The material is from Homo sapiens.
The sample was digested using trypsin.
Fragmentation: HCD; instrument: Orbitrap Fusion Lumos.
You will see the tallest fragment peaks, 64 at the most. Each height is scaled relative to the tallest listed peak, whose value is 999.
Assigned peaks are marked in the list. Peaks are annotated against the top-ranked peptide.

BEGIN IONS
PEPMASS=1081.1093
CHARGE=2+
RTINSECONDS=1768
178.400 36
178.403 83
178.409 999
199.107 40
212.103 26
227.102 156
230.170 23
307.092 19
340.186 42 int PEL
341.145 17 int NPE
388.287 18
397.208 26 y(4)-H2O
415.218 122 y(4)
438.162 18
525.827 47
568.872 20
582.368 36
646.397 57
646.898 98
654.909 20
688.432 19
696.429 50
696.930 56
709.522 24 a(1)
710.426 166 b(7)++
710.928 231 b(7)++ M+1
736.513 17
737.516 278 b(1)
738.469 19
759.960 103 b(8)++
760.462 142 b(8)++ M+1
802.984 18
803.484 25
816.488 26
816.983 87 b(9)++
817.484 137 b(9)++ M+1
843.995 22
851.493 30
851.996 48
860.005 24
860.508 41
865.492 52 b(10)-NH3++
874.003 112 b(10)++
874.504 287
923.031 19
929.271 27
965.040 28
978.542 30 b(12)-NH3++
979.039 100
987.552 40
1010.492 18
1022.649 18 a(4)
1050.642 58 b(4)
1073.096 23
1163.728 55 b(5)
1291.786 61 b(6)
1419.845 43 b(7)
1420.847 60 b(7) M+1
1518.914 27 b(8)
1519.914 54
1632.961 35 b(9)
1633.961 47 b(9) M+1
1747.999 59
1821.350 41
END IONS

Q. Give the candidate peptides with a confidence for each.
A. [TMTpro]-K[TMTpro]PSEIQQVNNPELG
Estimated confidence: 99%
Next best: nothing close

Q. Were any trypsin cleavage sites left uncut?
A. There are none.

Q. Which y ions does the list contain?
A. y4.

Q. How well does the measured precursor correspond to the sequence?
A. theoretical_mz=1081.1091; error=+0.2 ppm.

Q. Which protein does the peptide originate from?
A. Palladin (PALLD, Q8WX93), residues 580 to 593.